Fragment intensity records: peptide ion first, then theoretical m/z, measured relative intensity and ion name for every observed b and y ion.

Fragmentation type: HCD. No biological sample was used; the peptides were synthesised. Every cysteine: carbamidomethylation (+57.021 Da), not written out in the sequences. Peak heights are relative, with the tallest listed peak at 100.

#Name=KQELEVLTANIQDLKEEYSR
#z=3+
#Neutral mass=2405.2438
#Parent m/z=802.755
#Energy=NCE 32
(175.1190 19) <y1>; (257.1608 28) <b2>; (262.1510 17) <y2>; (364.2029 3) <b6²⁺>;
(386.2034 24) <b3>; (406.2009 16) <y6²⁺>; (420.7449 5) <b7²⁺>; (425.2143 36) <y3>;
(462.7429 27) <y7²⁺>; (499.2875 23) <b4>; (506.7873 3) <b9²⁺>; (520.2563 11) <y8²⁺>;
(554.2569 45) <y4>; (563.8088 5) <b10²⁺>; (584.2856 18) <y9²⁺>; (620.3508 8) <b11²⁺>;
(628.3301 27) <b5>; (640.8277 28) <y10²⁺>; (683.2995 100) <y5>; (697.8492 27) <y11²⁺>;
(727.3985 54) <b6>; (733.3677 40) <y12²⁺>; (741.8936 3) <b13²⁺>; (783.8915 54) <y13²⁺>;
(811.3945 65) <y6>; (889.9678 38) <y15²⁺>; (924.4785 56) <y7>; (941.5302 18) <b8>;
(954.4891 31) <y16²⁺>; (991.5257 4) <b17²⁺>; (1011.0311 28) <y17²⁺>; (1012.5673 27) <b9>;
(1039.5055 90) <y8>; (1075.5524 36) <y18²⁺>; (1126.6102 43) <b10>; (1139.5817 17) <y19²⁺>;
(1167.5641 97) <y9>; (1239.6943 12) <b11>; (1280.6481 29) <y10>; (1367.7529 3) <b12>;
(1394.6910 34) <y11>; (1465.7281 31) <y12>; (1482.7799 6) <b13>; (1566.7759 33) <y13>;
(1595.8639 2) <b14>; (1679.8599 13) <y14>; (1778.9283 6) <y15>
//

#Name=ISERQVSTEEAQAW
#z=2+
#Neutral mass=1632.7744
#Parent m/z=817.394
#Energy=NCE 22
(201.1234 1) <b2>; (205.0972 19) <y1>; (276.1343 50) <y2>; (404.1928 13) <y3>;
(451.2405 1) <b8²⁺>; (475.2299 7) <y4>; (486.2671 2) <b4>; (515.7618 3) <b9²⁺>;
(580.2831 24) <b10²⁺>; (604.2725 4) <y5>; (614.3256 4) <b5>; (615.8017 29) <b11²⁺>;
(652.8151 1) <y11²⁺>; (679.8309 75) <b12²⁺>; (713.3940 27) <b6>; (715.3495 100) <b13²⁺>;
(733.3151 2) <y6>; (760.8524 1) <y13²⁺>; (800.4261 8) <b7>; (834.3629 2) <y7>;
(901.4738 7) <b8>; (921.3948 4) <y8>; (1020.4633 1) <y9>; (1030.5164 12) <b9>;
(1159.5590 13) <b10>; (1230.5961 18) <b11>; (1358.6547 22) <b12>; (1429.6918 7) <b13>;
(1433.6655 1) <y12>; (1520.6976 1) <y13>
//

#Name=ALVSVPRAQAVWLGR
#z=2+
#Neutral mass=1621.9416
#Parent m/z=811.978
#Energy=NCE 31
(175.1190 100) <y1>; (185.1284 95) <b2>; (232.1404 23) <y2>; (284.1969 44) <b3>;
(345.2245 15) <y3>; (371.2289 60) <b4>; (497.2956 13) <b10²⁺>; (531.3038 29) <y4>;
(577.3331 60) <y10²⁺>; (626.8673 24) <y11²⁺>; (630.3722 13) <y5>; (639.8695 20) <b12²⁺>;
(670.3833 18) <y12²⁺>; (723.4512 16) <b7>; (900.5050 38) <y8>; (993.5840 14) <b10>;
(1092.6523 68) <b11>; (1278.7317 38) <b12>; (1391.8158 18) <b13>; (1448.8373 43) <b14>
//

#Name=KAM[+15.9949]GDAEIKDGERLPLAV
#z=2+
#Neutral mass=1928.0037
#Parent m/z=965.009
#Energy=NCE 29
(200.1394 3) <b2>; (347.1747 6) <b3>; (399.2602 28) <y4>; (512.3442 5) <y5>;
(519.2231 37) <b5>; (590.2603 11) <b6>; (668.4454 18) <y6>; (705.9012 7) <y13²⁺>;
(709.3406 4) <b13²⁺>; (719.3029 16) <b7>; (765.8827 17) <b14²⁺>; (791.9254 9) <y15²⁺>;
(797.4880 5) <y7>; (814.4091 8) <b15²⁺>; (832.3869 22) <b8>; (854.5094 100) <y8>;
(865.4431 44) <y16²⁺>; (870.9511 39) <b16²⁺>; (900.9617 44) <y17²⁺>; (906.4697 46) <b17²⁺>;
(960.4819 12) <b9>; (969.5364 43) <y9>; (1075.5088 32) <b10>; (1097.6313 59) <y10>;
(1210.7155 35) <y11>; (1339.7579 12) <y12>; (1410.7952 24) <y13>
//

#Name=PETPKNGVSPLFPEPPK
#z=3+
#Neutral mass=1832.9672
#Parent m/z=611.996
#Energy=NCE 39
(147.1128 5) <y1>; (171.1128 2) <y3²⁺>; (227.1026 28) <b2>; (244.1656 26) <y2>;
(284.1605 3) <y5²⁺>; (328.1503 11) <b3>; (334.1741 1) <b6²⁺>; (341.2183 100) <y3>;
(357.6947 1) <y6²⁺>; (362.6848 1) <b7²⁺>; (412.2191 1) <b8²⁺>; (414.2367 1) <y7²⁺>;
(425.2031 1) <b4>; (455.7351 1) <b9²⁺>; (462.7631 1) <y8²⁺>; (470.2609 2) <y4>;
(504.2614 2) <b10²⁺>; (553.2980 2) <b5>; (560.8035 1) <b11²⁺>; (567.3137 16) <y5>;
(667.3409 2) <b6>; (705.3930 1) <y13²⁺>; (714.3821 12) <y6>; (724.3624 1) <b7>;
(753.9194 1) <y14²⁺>; (823.4308 1) <b8>; (827.4662 3) <y7>; (910.4629 2) <b9>;
(924.5189 6) <y8>; (1011.5510 2) <y9>; (1120.5997 1) <b11>; (1167.6409 1) <y11>;
(1267.6681 1) <b12>; (1281.6837 1) <y12>
//

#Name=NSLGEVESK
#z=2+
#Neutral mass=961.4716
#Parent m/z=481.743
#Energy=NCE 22
(147.1128 1) <y1>; (202.0822 35) <b2>; (234.1448 8) <y2>; (315.1663 23) <b3>;
(363.1874 5) <y3>; (372.1878 2) <b4>; (381.2056 6) <y7²⁺>; (424.7216 7) <y8²⁺>;
(462.2558 8) <y4>; (501.2303 1) <b5>; (591.2985 6) <y5>; (600.2988 1) <b6>;
(648.3199 100) <y6>; (729.3414 1) <b7>; (761.4039 60) <y7>; (816.3734 1) <b8>;
(848.4360 8) <y8>
//

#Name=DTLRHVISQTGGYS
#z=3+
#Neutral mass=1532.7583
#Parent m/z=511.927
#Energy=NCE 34
(106.0499 100) <y1>; (217.0819 31) <b2>; (269.1132 9) <y2>; (361.7008 12) <b6²⁺>;
(418.2429 11) <b7²⁺>; (461.7589 8) <b8²⁺>; (486.2671 10) <b4>; (525.7881 19) <b9²⁺>;
(576.3120 12) <b10²⁺>; (604.8228 14) <b11²⁺>; (623.3260 14) <b5>; (633.3335 32) <b12²⁺>;
(722.3944 14) <b6>; (835.4785 15) <b7>; (922.5105 5) <b8>; (1050.5691 4) <b9>;
(1265.6597 3) <b12>
//

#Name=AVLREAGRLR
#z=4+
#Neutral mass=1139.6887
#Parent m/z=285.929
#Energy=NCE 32
(171.1128 10) <b2>; (175.1190 100) <y1>; (251.1664 5) <y4²⁺>; (285.1716 8) <b8³⁺>;
(285.1739 8) <b5²⁺>; (286.5070 8) <y7³⁺>; (286.6850 49) <y5²⁺>; (288.2030 52) <y2>;
(324.2017 69) <y8³⁺>; (351.2063 50) <y6²⁺>; (357.2245 35) <y9³⁺>; (501.3256 4) <y4>;
(572.3627 5) <y5>; (701.4053 8) <y6>
//

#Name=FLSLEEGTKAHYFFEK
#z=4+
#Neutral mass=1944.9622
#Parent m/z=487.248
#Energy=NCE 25
(147.1128 5) <y1>; (261.1598 19) <b2>; (276.1554 1) <y2>; (348.1918 3) <b3>;
(367.1814 2) <y5²⁺>; (409.8767 2) <y10³⁺>; (423.2238 3) <y3>; (452.8909 2) <y11³⁺>;
(471.2294 2) <y7²⁺>; (495.9052 5) <y12³⁺>; (533.5999 13) <y13³⁺>; (535.2769 1) <y8²⁺>;
(562.6105 100) <y14³⁺>; (570.2922 5) <y4>; (585.8007 2) <y9²⁺>; (600.3052 20) <y15³⁺>;
(607.3142 2) <b11²⁺>; (614.3115 15) <y10²⁺>; (678.8328 22) <y11²⁺>; (733.3555 4) <y5>;
(743.3541 56) <y12²⁺>; (799.8961 7) <y13²⁺>; (843.4121 5) <y14²⁺>; (941.4516 1) <y7>
//